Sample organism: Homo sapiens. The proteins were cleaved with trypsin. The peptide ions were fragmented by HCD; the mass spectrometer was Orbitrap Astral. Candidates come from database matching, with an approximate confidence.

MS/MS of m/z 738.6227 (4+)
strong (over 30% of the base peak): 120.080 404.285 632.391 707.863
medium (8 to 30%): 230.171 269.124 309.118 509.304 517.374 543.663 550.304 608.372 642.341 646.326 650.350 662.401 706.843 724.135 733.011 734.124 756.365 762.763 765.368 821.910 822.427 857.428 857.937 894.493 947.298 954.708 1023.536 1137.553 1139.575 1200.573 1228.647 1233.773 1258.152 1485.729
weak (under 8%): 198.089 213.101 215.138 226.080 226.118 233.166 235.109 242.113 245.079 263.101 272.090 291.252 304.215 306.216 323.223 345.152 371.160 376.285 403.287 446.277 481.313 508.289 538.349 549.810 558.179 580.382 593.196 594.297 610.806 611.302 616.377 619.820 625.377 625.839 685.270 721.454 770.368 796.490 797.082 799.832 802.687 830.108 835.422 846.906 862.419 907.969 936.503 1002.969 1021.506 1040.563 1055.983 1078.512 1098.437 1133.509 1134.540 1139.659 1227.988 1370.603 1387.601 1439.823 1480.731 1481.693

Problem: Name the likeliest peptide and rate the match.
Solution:
1) [+304.2071]-VIDFDENTALDDAEEESFRK[+304.2071] - 99%

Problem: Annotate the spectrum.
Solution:
ion	m/z
y2 2+	304.215
y6 2+	550.304
y7	1228.647
y8 2+	650.350
y9 2+	707.863
y10 2+	765.368
y11 2+	821.910
y12 2+	857.428
y13 2+	907.969
b1	404.285
b2	517.374
b3	632.391
b5	894.493
b6	1023.536
b7	1137.553
y10-H2O 2+	756.365
y16-NH3 2+	1078.512
a1	376.285
precursor-H2O 4+	734.124
internal SF	235.109
internal DE	245.079
internal DF	263.101
Imm-F	120.080
y12 2+ M+1	857.937

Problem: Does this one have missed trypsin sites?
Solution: missed=1; after R19.

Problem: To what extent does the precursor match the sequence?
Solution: The error is -2.6 ppm, given a calculated m/z of 738.6246.

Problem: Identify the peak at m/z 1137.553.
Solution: m/z 1137.553 is identified as b7, representing the first 7 residues (VIDFDEN), charge 1+.

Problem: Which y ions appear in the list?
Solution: y2, y6, y7, y8, y9, y10, y11, y12 and y13.